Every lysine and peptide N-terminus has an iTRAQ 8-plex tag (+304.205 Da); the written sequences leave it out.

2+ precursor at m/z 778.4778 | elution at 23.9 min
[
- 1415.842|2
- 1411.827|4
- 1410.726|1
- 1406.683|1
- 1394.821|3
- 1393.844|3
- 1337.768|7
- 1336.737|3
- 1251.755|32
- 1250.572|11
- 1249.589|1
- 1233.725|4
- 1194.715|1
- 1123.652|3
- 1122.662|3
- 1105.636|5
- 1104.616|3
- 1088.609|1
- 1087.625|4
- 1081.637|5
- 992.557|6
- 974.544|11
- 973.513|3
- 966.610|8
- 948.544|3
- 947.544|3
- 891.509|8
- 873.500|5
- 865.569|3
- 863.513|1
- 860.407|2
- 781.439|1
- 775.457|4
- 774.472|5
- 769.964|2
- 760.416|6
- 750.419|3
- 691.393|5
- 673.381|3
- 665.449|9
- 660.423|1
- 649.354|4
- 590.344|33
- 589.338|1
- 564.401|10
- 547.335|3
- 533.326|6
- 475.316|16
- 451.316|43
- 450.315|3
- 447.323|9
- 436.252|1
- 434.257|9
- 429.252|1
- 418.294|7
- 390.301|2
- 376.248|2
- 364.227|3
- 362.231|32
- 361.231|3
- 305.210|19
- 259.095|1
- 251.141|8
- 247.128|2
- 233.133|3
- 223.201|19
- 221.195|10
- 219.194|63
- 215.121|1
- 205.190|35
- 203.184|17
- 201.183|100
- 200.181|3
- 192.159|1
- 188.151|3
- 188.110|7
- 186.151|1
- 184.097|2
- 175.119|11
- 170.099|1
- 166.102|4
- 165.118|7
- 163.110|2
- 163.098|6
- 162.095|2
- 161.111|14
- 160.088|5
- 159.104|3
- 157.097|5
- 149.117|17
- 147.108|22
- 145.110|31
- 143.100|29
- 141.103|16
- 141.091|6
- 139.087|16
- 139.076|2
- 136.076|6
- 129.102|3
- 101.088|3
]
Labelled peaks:
y1: 451.32
y2: 564.40
y3: 665.45
y5: 865.57
y6: 966.61
y7: 1081.64
y8: 1194.72
b1: 362.23
b2: 475.32
b3: 590.34
b4: 691.39
b6: 891.51
b7: 992.56
b8: 1105.64
b4-18: 673.38
b5-18: 760.42
b6-18: 873.50
b7-18: 974.54
b8-18: 1087.63
a2: 447.32
a6: 863.51
precursor-17^2: 769.96
tag ion: 305.21
Shortlist:
  GIDTSLTLK: secure, 99%
Formula: C55[13C]14H122N16[15N]2O21; Matched intensity: 28%; Backbone bonds with an ion: 7 of 8; Measured neutral mass: 1554.941 Da; Order not shown by the fragments: S5-L6

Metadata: The sample was taken from Acanthochromis polyacanthus. The sample: material: whole brain; time: juvenile, 5 weeks old; extract: protein, tryptic peptides, SCX fractionated; mixed channels: control and elevated CO2 (short-term, long-term, inter-generational) for sensitive and tolerant parental phenotypes. The peptides come from proteins digested with trypsin. The instrument was Q Exactive HF.